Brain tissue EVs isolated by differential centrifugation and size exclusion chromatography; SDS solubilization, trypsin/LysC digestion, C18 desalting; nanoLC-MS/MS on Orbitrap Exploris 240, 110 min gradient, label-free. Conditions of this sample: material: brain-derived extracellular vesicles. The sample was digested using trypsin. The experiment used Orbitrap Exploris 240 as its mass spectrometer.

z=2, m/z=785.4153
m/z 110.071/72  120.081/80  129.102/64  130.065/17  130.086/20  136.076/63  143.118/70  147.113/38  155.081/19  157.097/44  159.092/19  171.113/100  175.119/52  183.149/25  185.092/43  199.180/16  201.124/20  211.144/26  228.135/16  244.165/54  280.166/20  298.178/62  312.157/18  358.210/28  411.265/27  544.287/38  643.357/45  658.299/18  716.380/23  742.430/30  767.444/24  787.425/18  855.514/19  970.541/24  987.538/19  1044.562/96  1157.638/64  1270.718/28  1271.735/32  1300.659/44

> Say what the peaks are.
147.113 [y1 +K]; 244.165 [y2 +P]; 358.210 [y3 +N]; 544.287 [y4 +W]; 643.357 [y5 +V]; 742.430 [y6 +V]; 855.514 [y7 +L]; 970.541 [y8 +D]; 1300.659 [y12]; 171.113 [b2 +VA]; 129.102 [y1-H2O]; 130.086 [y1-NH3]; 143.118 [a2]; 228.135 [internal-AVG]; 159.092 [imm. W]

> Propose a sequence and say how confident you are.
VAVGSDADLVVWNPK
Estimated probability: 99%

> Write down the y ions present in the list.
y1, y2, y3, y4, y5, y6, y7, y8 and y12.

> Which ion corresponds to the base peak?
The ion b2 accounts for m/z 171.113: the first 2 residues (VA), charge 1+.

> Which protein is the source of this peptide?
Dihydropyrimidinase like 4 (DPYSL4, G1TQI2), residues 387 to 401.